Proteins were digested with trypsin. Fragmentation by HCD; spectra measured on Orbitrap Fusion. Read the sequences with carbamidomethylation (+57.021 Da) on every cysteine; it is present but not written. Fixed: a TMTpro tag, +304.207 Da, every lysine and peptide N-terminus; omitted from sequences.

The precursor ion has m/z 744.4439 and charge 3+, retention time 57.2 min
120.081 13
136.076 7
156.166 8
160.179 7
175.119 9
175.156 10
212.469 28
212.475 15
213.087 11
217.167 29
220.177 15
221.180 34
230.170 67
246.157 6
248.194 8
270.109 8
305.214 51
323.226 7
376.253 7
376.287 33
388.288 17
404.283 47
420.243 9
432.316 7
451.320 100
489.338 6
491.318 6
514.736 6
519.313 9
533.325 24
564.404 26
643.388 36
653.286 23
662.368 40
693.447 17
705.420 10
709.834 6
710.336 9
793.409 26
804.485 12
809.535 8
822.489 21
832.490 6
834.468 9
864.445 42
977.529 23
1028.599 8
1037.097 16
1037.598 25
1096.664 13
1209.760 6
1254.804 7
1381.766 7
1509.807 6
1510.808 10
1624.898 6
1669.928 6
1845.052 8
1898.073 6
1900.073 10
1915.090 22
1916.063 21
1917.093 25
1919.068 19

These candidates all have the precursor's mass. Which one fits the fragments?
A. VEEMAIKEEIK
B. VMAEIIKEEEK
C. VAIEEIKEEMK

A, i.e. VEEMAIKEEIK. b and y ions that find a matching peak: 12 for A, 2 for B and 2 for C.

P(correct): 99%
Fragment matches: {"305.214": "cleaved tag", "376.287": "a1", "404.283": "b1", "451.320": "y1", "533.325": "b2", "564.404": "y2", "662.368": "b3", "693.447": "y3", "705.420": "b7^2+", "793.409": "b4", "804.485": "y4-H2O", "822.489": "y4", "834.468": "b9^2+", "864.445": "b5", "977.529": "b6"}